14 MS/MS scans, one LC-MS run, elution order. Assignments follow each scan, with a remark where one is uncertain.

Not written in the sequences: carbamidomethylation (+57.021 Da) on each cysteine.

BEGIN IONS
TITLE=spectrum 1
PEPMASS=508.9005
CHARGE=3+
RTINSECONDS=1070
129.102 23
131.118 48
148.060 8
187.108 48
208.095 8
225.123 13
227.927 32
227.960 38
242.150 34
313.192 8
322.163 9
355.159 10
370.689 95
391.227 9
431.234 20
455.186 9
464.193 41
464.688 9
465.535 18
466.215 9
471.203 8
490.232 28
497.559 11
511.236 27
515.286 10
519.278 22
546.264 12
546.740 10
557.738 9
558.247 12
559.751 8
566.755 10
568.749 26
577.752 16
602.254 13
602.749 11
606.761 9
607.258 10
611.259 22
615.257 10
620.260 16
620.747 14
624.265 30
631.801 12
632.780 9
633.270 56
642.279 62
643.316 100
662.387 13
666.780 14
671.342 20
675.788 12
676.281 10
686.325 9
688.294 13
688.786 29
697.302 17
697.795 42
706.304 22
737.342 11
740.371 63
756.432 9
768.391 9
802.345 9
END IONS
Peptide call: LQAAVDGPTDKKDE + a calcium ion in place of two protons (+37.947 Da) (site open) (90%)
Source protein: B-cell receptor-associated protein (Bcap31, A0AAX6SFM9)
Neutral mass: 1523.680 Da
Peak identities: 148.060 (y1) | 225.123 (b2-17) | 242.150 (b2) | 313.192 (b3) | 455.186 (y8-18(2+)) | 464.193 (y8(2+)) | 471.203 (y13(3+)) | 519.278 (y4) | 606.761 (y11(2+)) | 607.258 (y11(2+) 13C) | 631.801 (b12(2+)) | 633.270 (y12-18(2+)) | 642.279 (y12(2+)) | 697.302 (y13-18(2+)) | 697.795 (y13-17(2+)) | 706.304 (y13(2+))

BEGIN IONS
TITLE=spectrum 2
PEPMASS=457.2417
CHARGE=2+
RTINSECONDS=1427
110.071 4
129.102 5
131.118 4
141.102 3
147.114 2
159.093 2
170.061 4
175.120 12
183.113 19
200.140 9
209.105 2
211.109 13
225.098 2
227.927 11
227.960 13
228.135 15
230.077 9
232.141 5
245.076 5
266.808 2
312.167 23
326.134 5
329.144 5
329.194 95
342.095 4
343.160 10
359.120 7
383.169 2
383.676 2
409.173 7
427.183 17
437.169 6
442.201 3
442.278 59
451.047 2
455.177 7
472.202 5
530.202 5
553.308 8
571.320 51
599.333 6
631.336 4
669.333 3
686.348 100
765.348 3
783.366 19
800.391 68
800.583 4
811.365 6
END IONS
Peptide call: LNDELPGR (99%)
Mods: none
Explained intensity: 77%
Backbone bonds with an ion: 7 of 7
Neutral mass: 912.469 Da
Peak identities: 175.120 (y1) | 200.140 (a2) | 211.109 (b2-17) | 228.135 (b2) | 230.077 (internal-ND) | 232.141 (y2) | 245.076 (internal-DE) | 312.167 (y3-17) | 326.134 (b3-17) | 329.194 (y3) | 343.160 (b3) | 359.120 (internal-NDE) | 442.278 (y4) | 455.177 (b4-17) | 472.202 (b4) | 553.308 (y5-18) | 571.320 (y5) | 686.348 (y6) | 783.366 (y7-17) | 800.391 (y7)

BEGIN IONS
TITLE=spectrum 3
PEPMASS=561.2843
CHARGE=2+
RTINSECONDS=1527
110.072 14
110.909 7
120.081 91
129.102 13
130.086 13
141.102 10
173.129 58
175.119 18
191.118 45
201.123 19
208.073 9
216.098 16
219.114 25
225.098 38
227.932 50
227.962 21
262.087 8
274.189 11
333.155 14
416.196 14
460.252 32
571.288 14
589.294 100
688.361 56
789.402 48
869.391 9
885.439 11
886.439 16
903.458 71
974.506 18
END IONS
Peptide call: FANTVQ(deam)GEVR (99%)
Mods: deamidation on Q6
Explained intensity: 78%
Backbone bonds with an ion: 8 of 9
Source protein: Ketimine reductase mu-crystallin (Crym, G5BV92)
Neutral mass: 1120.554 Da
Peak identities: 120.081 (immonium F) | 173.129 (internal-TV-28) | 175.119 (y1) | 191.118 (a2) | 201.123 (internal-TV) | 216.098 (internal-NT) | 219.114 (b2) | 274.189 (y2) | 333.155 (b3) | 416.196 (b4-18) | 460.252 (y4) | 571.288 (y5-18) | 589.294 (y5) | 688.361 (y6) | 789.402 (y7) | 885.439 (y8-18) | 886.439 (y8-17) | 903.458 (y8) | 974.506 (y9)

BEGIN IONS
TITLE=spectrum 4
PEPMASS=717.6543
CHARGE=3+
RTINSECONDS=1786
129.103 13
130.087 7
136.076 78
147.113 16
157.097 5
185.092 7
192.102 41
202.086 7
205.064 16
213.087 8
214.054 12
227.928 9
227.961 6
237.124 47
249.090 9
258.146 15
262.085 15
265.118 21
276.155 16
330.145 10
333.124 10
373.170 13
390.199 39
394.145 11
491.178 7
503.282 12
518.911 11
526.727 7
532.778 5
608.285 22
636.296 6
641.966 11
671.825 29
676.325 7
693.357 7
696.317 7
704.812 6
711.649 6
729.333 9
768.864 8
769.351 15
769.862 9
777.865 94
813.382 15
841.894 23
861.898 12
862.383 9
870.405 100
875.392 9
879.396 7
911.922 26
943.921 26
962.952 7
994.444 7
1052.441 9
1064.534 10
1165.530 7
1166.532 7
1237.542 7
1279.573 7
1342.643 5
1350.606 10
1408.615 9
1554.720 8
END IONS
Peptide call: YTM(ox)GGAPDYDRSQW(kyn)LNEK (90%)
Mods: oxidation on M3 and oxidation to kynurenine on W14
Explained intensity: 75%
Backbone bonds with an ion: 14 of 17
Source protein: Glutathione S-transferase (LOC101705794, G5BQX2)
Neutral mass: 2149.941 Da
Peak identities: 129.103 (y1-18) | 130.087 (y1-17) | 136.076 (immonium Y) | 147.113 (y1) | 185.092 (internal-PD-28) | 205.064 (internal-M(ox)G) | 213.087 (internal-PD) | 237.124 (a2) | 249.090 (internal-TM(ox)) | 258.146 (y2-18) | 262.085 (internal-M(ox)GG) | 265.118 (b2) | 276.155 (y2) | 333.124 (internal-M(ox)GGA) | 373.170 (y3-17) | 390.199 (y3) | 394.145 (b3-18) | 491.178 (internal-PDYD) | 503.282 (y4) | 532.778 (y8(2+)) | 671.825 (y10(2+)) | 676.325 (y5-17) | 693.357 (y5) | 696.317 (precursor-64(3+)) | 711.649 (precursor-18(3+)) | 729.333 (y11(2+)) | 768.864 (y12-18(2+)) | 769.351 (y12-17(2+)) | 777.865 (y12(2+)) | 813.382 (y13(2+)) | 841.894 (y14(2+)) | 861.898 (y15-17(2+)) | 870.405 (y15(2+)) | 911.922 (y16-64(2+)) | 943.921 (y16(2+)) | 994.444 (y17(2+)) | 1342.643 (y10) | 1554.720 (y12)

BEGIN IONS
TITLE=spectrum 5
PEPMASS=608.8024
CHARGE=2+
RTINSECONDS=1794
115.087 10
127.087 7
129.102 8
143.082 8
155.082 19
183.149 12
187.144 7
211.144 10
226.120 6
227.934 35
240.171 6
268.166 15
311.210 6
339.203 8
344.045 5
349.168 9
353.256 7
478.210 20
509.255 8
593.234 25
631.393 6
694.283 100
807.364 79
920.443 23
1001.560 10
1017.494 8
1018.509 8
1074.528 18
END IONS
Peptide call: AAGPLLTDE(me)CR (50%) / AAGPLLTDECR(me) (40%)
The fragments leave the site open.
Source protein: O-acetyl-ADP-ribose deacetylase MACROD1 isoform X1 (Macrod1, A0AAX6PIA8)
Neutral mass: 1215.590 Da
Peak identities (best match): 115.087 (a2) | 127.087 (internal-GP-28) | 143.082 (b2) | 155.082 (internal-GP) | 183.149 (internal-PL-28) | 211.144 (internal-PL) | 226.120 (internal-AGP) | 268.166 (internal-GPL) | 339.203 (internal-AGPL) | 478.210 (y3) | 509.255 (y8(2+)) | 593.234 (y4) | 694.283 (y5) | 807.364 (y6) | 920.443 (y7) | 1017.494 (y8) | 1074.528 (y9)

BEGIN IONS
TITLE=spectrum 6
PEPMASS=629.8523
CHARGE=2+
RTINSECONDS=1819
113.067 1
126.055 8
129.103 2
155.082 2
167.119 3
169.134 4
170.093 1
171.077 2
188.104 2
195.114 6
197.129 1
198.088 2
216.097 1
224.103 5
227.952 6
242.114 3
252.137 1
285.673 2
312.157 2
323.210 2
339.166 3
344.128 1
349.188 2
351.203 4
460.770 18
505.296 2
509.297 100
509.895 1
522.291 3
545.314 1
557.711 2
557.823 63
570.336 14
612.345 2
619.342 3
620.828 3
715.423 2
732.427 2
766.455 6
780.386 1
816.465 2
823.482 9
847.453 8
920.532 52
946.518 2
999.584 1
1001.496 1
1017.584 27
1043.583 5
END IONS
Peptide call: GSPPPGPVPAGGLR (90%)
Mods: none
Explained intensity: 81%
Backbone bonds with an ion: 6 of 13
Source protein: Glutathione S-transferase omega (Gsto1, G5C8J3)
Neutral mass: 1257.690 Da
Peak identities: 155.082 (internal-PG) | 167.119 (internal-PP-28) | 169.134 (internal-PV-28) | 195.114 (internal-PP) | 197.129 (internal-PV) | 224.103 (b3-18) | 242.114 (b3) | 339.166 (b4) | 349.188 (internal-PPPG) | 351.203 (internal-PGPV) | 460.770 (y10(2+)) | 509.297 (y11(2+)) | 557.823 (y12(2+)) | 570.336 (y6) | 766.455 (y8) | 823.482 (y9) | 920.532 (y10) | 1017.584 (y11)

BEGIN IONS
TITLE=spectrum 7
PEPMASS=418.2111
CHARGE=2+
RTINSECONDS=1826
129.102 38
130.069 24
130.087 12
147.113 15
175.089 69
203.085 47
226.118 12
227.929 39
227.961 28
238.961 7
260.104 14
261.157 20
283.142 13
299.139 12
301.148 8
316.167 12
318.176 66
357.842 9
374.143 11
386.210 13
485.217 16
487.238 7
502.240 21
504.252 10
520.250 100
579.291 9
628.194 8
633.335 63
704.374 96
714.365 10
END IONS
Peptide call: MAIW(ox)GNK (75%) / something unlisted (25%)
Neutral mass: 834.408 Da
Peak identities: 129.102 (y1-18) | 130.087 (y1-17) | 147.113 (y1) | 175.089 (a2) | 203.085 (b2) | 260.104 (internal-W(ox)G) | 261.157 (y2) | 301.148 (y3-17) | 316.167 (b3) | 318.176 (y3) | 374.143 (internal-W(ox)GN) | 502.240 (y4-18) | 520.250 (y4) | 633.335 (y5) | 704.374 (y6)

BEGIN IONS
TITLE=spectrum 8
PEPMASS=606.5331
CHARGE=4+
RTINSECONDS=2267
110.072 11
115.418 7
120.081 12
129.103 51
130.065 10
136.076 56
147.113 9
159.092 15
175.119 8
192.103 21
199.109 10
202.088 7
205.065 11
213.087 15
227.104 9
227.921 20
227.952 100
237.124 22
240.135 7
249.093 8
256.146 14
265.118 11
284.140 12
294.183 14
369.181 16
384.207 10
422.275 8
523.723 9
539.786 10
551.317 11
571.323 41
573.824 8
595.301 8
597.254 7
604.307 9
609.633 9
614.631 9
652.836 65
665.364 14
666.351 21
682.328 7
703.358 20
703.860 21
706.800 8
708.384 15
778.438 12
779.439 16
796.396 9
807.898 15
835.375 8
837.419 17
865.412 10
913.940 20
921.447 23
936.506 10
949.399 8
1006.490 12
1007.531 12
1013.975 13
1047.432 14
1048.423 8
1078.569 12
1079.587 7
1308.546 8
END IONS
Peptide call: YTM(ox)GGAPDYDRSQWLN(deam)EKFK (50%) / YTM(ox)GGAPDYDRSQ(deam)WLNEKFK (45%)
The fragments leave the site open.
Source protein: Glutathione S-transferase (LOC101705794, G5BQX2)
Neutral mass: 2422.103 Da
Peak identities (best match): 120.081 (immonium F) | 129.103 (y1-18) | 136.076 (immonium Y) | 147.113 (y1) | 159.092 (immonium W) | 237.124 (a2) | 265.118 (b2) | 294.183 (y2) | 422.275 (y3) | 551.317 (y4) | 609.633 (y14(3+)) | 666.351 (y5) | 779.439 (y6) | 807.898 (y12(2+)) | 865.412 (y13(2+)) | 913.940 (y14(2+)) | 1006.490 (y17(2+))

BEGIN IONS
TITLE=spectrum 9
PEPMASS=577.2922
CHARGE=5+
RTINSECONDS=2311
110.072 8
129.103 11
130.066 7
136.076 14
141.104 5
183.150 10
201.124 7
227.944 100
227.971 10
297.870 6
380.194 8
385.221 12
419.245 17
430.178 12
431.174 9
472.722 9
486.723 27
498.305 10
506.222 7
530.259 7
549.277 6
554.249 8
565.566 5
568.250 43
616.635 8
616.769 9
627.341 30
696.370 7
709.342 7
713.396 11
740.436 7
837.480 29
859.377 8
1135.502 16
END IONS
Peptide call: GPDHWHELYPIAKGDNQSPIELHTK (90%)
Mods: none
Explained intensity: 51%
Backbone bonds with an ion: 9 of 24
Neutral mass: 2881.425 Da
Peak identities: 110.072 (immonium H) | 129.103 (y1-18) | 136.076 (immonium Y) | 380.194 (internal-HEL) | 385.221 (y3) | 419.245 (y7(2+)) | 430.178 (b7(2+)) | 486.723 (b8(2+)) | 498.305 (y4) | 568.250 (b9(2+)) | 616.769 (b10(2+)) | 627.341 (y5) | 740.436 (y6) | 837.480 (y7) | 1135.502 (b9)

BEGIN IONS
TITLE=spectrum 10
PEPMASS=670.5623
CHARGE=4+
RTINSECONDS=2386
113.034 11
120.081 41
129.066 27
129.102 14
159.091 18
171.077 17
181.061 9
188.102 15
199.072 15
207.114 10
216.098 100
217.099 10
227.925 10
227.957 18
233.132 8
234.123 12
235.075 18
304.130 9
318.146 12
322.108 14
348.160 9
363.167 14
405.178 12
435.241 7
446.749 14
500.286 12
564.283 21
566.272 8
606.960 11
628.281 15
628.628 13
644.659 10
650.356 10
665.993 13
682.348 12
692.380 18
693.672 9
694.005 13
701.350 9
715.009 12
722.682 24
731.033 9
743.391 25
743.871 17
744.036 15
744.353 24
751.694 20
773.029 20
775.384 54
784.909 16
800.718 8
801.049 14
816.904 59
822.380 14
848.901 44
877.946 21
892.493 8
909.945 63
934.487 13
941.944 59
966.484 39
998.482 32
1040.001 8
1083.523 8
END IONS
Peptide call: TNFSSMLW(diox)MGEAREDSIKEIM(ox)R (20%) / TNFSSMLWM(diox)GEAREDSIKEIM(ox)R (10%) / TNFSSM(diox)LWMGEAREDSIKEIM(ox)R (5%) / something unlisted (65%)
The fragments leave the site open.
Neutral mass: 2678.220 Da
Peak identities (best match): 120.081 (immonium F) | 159.091 (immonium W) | 188.102 (a2) | 199.072 (b2-17) | 216.098 (b2) | 217.099 (b2 13C) | 363.167 (b3) | 435.241 (y3) | 446.749 (y7(2+)) | 500.286 (y4-64) | 564.283 (y4) | 650.356 (y11-64(2+)) | 682.348 (y11(2+)) | 692.380 (y5) | 715.009 (y17(3+)) | 743.391 (y13-64(2+)) | 773.029 (y19(3+)) | 775.384 (y13(2+)) | 892.493 (y7)

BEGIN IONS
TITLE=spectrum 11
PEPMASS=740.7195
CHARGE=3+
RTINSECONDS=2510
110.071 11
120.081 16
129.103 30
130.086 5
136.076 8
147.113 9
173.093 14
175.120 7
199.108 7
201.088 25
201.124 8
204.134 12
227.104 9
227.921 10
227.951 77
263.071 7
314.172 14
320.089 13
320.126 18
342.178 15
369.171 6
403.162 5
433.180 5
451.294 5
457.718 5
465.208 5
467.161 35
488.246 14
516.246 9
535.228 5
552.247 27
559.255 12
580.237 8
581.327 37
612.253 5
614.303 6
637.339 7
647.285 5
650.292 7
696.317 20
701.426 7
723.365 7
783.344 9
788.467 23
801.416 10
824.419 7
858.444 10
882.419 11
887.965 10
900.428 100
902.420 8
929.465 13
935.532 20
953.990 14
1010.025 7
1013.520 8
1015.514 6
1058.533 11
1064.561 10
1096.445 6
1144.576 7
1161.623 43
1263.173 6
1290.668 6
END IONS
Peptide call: AEIMKDLQEPEFSVRIEGK picked at isotope +1 (99%)
Mods: none
Explained intensity: 36%
Backbone bonds with an ion: 12 of 18
Source protein: Histamine N-methyltransferase (Hnmt, A0AAX6RA49)
Neutral mass: 2219.137 Da (M+1 peak)
Peak identities: 120.081 (immonium F) | 129.103 (y1-18) | 130.086 (y1-17) | 147.113 (y1) | 173.093 (a2) | 201.088 (b2) | 204.134 (y2) | 314.172 (b3) | 581.327 (y10(2+)) | 701.426 (y6) | 788.467 (y7) | 801.416 (b7) | 887.965 (y15(2+)) | 929.465 (b8) | 935.532 (y8) | 1010.025 (y17(2+)) | 1058.533 (b9) | 1064.561 (y9) | 1161.623 (y10) | 1290.668 (y11)

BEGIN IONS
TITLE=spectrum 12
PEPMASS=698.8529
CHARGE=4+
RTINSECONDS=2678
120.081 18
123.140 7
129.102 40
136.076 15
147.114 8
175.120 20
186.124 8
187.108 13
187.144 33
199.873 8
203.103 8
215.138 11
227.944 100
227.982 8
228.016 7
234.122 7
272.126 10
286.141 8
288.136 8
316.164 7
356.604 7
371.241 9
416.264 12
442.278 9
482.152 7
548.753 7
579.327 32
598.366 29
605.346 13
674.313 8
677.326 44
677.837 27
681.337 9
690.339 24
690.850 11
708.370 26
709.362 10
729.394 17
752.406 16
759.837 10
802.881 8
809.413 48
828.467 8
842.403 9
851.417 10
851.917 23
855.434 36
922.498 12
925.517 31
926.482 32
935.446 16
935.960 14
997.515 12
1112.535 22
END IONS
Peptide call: GKIYSLN(deam)EGYAKDFDPAITEYIQR (60%) / GKIYSLNEGYAKDFDPAITEYIQR picked at isotope +1 (30%)
The 1 Da shift has two readings: isotope or deamidation.
Neutral mass: 2791.382 Da
Peak identities (best match): 120.081 (immonium F) | 136.076 (immonium Y) | 175.120 (y1) | 186.124 (b2) | 416.264 (y3) | 579.327 (y4) | 708.370 (y5) | 809.413 (y6) | 851.917 (b15(2+)) | 922.498 (y7) | 935.446 (y16-17(2+)) | 935.960 (b17(2+))

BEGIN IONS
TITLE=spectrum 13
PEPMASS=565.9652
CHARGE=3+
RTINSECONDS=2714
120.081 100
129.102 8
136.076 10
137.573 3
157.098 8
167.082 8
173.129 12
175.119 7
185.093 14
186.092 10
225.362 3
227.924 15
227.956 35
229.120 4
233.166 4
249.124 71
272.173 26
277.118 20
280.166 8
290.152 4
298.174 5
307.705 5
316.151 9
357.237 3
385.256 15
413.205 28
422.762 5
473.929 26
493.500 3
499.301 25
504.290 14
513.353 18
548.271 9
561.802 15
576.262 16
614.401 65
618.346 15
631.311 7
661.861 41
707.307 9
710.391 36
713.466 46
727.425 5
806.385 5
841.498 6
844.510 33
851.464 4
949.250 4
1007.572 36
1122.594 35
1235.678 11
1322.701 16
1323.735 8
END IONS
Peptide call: FEPSLDYMVTKIPR (99%)
Mods: none
Explained intensity: 80%
Backbone bonds with an ion: 12 of 13
Neutral mass: 1694.874 Da
Peak identities: 120.081 (immonium F) | 136.076 (immonium Y) | 157.098 (internal-PS-28) | 167.082 (internal-PS-18) | 175.119 (y1) | 185.093 (internal-PS) | 229.120 (internal-LD) | 249.124 (a2) | 272.173 (y2) | 277.118 (b2) | 280.166 (internal-PSL-18) | 298.174 (internal-PSL) | 307.705 (y5(2+)) | 316.151 (internal-SLD) | 357.237 (y6(2+)) | 385.256 (y3) | 413.205 (internal-PSLD) | 422.762 (y7(2+)) | 473.929 (y12(3+)) | 504.290 (y8(2+)) | 513.353 (y4) | 561.802 (y9(2+)) | 614.401 (y5) | 618.346 (y10(2+)) | 661.861 (y11(2+)) | 707.307 (internal-PSLDYM) | 710.391 (y12(2+)) | 713.466 (y6) | 844.510 (y7) | 1007.572 (y8) | 1122.594 (y9) | 1235.678 (y10) | 1322.701 (y11)

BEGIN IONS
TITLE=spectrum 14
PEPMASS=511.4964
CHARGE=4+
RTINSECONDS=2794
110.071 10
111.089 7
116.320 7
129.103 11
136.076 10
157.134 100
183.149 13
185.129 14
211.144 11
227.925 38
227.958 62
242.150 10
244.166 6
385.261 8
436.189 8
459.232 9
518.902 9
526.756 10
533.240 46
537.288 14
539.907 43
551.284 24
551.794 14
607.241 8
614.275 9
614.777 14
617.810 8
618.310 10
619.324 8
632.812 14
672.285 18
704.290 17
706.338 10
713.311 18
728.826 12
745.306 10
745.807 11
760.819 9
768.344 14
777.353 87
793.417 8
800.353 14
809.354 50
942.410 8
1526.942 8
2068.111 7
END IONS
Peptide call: AIGAIPLIQGEYM(ox)VPCEK plus a calcium ion in place of two protons (+37.947 Da), site not determined (40%) / something unlisted (60%)
Neutral mass: 2041.956 Da
Peak identities: 129.103 (y1-18) | 136.076 (immonium Y) | 157.134 (a2) | 185.129 (b2) | 242.150 (b3) | 436.189 (y3) | 533.240 (y4) | 672.285 (y11-64(2+)) | 704.290 (y11(2+)) | 777.353 (y13-64(2+)) | 800.353 (y13-18(2+)) | 809.354 (y13(2+)) | 942.410 (y7)

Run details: Organisms in this study: Mus musculus and Heterocephalus glaber. Sample conditions: extract: in-gel tryptic digest. Protease for the digest: trypsin. Which instrument and fragmentation? Orbitrap Exploris 480 and HCD.